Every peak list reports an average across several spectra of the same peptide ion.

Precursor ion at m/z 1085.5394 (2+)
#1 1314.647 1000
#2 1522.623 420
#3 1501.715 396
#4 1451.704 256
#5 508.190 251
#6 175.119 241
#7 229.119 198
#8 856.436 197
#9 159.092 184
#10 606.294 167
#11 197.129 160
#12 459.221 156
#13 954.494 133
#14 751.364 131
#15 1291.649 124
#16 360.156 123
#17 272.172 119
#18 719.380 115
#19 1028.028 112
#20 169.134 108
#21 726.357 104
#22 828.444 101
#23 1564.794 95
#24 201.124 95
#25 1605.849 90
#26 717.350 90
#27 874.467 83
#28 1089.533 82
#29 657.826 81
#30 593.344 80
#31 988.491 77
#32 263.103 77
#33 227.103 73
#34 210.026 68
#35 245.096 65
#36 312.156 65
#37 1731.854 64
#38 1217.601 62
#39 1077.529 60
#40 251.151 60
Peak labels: 169.134: int(PV-CO), 175.119: y1, 197.129: int(PV), 245.096: b2-H2O, 251.151: int(LH), 263.103: b2, 360.156: b3, 459.221: b4, 593.344: y5, 606.294: b5, 657.826: y11++, 717.350: y12-H2O++, 719.380: b6, 726.357: y12++, 828.444: a7, 856.436: b7, 954.494: y16++, 988.491: y8, 1028.028: y17++, 1089.533: y9, 1217.601: y10, 1314.647: y11, 1451.704: y12, 1564.794: y13
Sequence: DFPVFLHPQTHEEYALAR [near certain]
Mods: none
Formula: C101H144N26O28
Calculated monoisotopic mass: 2169.0643 Da
Organism: Escherichia coli
Order not fixed by the main ion series: H11-E13, Y14-A17

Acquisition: The biological source of the sample is Escherichia coli. MS/MS fragmentation: HCD.